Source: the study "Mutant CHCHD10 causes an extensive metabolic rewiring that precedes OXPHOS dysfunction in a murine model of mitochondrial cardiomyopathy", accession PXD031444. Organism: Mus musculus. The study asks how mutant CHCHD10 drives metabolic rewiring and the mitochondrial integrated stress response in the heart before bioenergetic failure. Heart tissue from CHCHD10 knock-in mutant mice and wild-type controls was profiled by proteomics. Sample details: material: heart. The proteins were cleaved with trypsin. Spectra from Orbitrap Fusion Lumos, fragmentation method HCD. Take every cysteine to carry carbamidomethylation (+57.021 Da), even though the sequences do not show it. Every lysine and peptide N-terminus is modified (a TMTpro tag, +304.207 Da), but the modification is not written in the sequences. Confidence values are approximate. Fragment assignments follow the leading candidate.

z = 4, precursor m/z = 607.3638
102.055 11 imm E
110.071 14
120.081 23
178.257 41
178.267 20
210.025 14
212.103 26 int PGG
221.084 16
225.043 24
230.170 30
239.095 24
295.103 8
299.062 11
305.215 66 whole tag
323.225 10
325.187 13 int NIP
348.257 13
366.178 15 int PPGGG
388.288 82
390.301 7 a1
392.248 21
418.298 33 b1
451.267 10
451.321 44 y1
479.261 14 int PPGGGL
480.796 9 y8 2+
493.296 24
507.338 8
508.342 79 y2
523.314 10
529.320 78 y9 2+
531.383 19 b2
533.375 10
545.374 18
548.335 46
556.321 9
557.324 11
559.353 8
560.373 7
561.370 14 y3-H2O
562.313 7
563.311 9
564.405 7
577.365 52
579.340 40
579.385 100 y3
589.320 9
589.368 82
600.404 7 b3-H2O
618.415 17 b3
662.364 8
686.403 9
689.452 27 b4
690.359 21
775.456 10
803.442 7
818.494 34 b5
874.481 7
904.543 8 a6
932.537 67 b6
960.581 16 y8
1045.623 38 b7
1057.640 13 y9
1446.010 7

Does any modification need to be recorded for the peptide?
No reportable modification.

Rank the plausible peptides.
ILSAENIPNLPPGGGLAGK
Match confidence: near certain, 99%
Other candidates: none in contention

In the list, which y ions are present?
y1, y2, y3, y8 and y9.